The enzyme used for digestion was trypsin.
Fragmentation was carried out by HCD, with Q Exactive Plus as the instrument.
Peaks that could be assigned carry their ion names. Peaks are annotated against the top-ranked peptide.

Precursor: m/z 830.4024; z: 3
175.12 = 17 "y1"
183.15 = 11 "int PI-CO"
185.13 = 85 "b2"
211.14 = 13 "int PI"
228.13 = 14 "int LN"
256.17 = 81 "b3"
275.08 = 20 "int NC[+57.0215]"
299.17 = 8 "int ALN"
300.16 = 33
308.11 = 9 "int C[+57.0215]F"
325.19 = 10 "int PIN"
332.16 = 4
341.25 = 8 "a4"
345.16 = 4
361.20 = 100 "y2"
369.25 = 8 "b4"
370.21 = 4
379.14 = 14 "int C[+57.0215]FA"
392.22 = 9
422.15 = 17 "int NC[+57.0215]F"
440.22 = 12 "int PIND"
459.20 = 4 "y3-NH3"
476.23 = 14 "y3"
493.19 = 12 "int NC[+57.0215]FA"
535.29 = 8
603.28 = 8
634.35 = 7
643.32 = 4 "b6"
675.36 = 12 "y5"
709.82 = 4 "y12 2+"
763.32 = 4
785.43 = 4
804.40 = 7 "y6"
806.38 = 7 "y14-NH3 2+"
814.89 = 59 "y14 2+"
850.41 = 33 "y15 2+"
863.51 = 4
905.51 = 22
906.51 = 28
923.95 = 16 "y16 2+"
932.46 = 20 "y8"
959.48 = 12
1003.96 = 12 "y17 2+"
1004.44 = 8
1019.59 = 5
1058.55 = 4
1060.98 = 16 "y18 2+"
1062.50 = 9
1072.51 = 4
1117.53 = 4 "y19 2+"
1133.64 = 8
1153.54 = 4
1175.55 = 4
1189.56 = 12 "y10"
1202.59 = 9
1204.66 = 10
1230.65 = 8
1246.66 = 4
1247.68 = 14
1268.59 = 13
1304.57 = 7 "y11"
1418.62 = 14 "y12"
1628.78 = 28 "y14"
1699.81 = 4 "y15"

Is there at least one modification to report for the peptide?
Yes, it carries carbamidomethylation on C6.

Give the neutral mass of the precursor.
(m/z − 1.00728) × 3 = 2488.185 Da.

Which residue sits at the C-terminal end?
That is arginine (R).

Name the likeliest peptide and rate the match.
ALALNC[+57.0215]FAPINDQEGAEAKDWR (firm)

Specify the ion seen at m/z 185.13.
m/z 185.13 is identified as b2, representing the first 2 residues (AL), charge 1+.

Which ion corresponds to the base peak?
The signal at m/z 361.20 is annotated y2: the last 2 residues (WR), charge 1+.